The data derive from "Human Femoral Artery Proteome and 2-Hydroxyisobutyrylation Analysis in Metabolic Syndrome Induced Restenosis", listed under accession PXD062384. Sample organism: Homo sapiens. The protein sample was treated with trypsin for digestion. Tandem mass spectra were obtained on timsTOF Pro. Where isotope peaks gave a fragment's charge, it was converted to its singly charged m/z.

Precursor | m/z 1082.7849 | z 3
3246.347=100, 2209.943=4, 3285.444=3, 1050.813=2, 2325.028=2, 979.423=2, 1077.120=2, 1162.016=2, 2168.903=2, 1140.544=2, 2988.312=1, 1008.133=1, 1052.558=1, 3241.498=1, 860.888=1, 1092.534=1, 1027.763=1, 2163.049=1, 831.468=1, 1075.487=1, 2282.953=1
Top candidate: C(cys)EEC(cam)GLLLSSEGEC(cam)QGC(cam)YPLDGHILC(cam)K 35%
Neutral mass: 3245.333 Da
Interpreted peaks: y9 at 1052.558, y14++ at 860.888, y19 at 2209.943, y20++ at 1162.016, precursor-NH3+++ at 1077.120, precursor at 3246.347